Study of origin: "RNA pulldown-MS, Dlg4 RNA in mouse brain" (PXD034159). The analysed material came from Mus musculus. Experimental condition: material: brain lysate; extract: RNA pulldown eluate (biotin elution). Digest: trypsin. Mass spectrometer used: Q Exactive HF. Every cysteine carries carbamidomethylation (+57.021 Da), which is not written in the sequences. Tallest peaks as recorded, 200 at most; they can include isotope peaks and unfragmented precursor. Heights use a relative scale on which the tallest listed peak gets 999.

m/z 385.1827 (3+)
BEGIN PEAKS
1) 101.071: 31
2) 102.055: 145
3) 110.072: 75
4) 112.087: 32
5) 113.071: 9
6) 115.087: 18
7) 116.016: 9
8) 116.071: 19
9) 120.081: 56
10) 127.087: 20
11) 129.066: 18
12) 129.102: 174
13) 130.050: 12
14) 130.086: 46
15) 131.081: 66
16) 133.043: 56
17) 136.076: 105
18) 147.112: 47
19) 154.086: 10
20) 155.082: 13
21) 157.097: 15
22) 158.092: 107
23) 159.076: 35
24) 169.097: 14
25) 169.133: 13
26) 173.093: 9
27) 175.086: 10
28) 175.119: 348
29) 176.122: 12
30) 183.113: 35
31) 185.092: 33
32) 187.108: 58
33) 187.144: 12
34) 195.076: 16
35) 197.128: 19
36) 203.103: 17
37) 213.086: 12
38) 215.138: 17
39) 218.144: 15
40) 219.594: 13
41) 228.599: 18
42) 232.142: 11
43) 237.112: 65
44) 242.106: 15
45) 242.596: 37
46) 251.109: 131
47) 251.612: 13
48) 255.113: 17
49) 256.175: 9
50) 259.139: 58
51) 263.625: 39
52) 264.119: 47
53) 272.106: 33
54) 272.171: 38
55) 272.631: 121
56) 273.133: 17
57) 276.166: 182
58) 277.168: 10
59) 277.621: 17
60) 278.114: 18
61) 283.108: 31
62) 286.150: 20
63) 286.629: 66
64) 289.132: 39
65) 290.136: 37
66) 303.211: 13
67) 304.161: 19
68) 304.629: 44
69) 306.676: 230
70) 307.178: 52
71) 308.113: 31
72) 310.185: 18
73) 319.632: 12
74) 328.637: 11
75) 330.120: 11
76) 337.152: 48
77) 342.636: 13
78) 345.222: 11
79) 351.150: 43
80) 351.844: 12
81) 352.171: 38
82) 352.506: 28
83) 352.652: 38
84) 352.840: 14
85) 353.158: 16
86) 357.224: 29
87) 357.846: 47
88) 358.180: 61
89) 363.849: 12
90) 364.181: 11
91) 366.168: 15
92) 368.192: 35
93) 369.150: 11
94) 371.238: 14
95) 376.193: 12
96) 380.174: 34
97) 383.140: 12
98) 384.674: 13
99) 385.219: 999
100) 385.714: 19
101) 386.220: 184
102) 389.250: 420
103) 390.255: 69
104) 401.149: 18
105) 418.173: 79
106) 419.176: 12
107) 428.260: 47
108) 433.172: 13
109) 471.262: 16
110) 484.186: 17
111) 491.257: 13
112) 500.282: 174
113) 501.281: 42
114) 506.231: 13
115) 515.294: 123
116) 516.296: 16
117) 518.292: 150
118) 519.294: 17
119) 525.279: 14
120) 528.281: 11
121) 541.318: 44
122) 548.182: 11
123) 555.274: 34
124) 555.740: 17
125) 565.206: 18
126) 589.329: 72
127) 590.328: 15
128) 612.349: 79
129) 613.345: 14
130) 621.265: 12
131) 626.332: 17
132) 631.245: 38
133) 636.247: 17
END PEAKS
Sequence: CKEM(ox)AELTR
Confidence: high
Next best: none found
Mods: oxidation on M4
Molecular formula: C45H80N14O17S2
Theoretical neutral mass: 1152.5267 Da
Matched intensity: 33%
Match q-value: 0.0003
Organism: Mus musculus
Measured neutral mass: 1152.526 Da
Explained peaks: E immonium at 102.055; R-NH3 immonium at 112.087; a1 at 133.043; y1-NH3 at 158.092; y1 at 175.119; y1 iso1 at 176.122; y2-NH3 at 259.139; b2-NH3 at 272.106; y2 at 276.166; y2 iso1 at 277.168; b4^2+ at 283.108; b2 at 289.132; precursor-CH4SO^3+ at 363.849; precursor-CH4SO^3+ iso1 at 364.181; y3-H2O at 371.238; y3 at 389.250; y3 iso1 at 390.255; b3-NH3 at 401.149; b3 at 418.173; b3 iso1 at 419.176; y4-H2O at 500.282; y4-H2O iso1 at 501.281; y4 at 518.292; y4 iso1 at 519.294; b4-NH3 at 548.182; b4 at 565.206; y5 at 589.329; y5 iso1 at 590.328; b5 at 636.247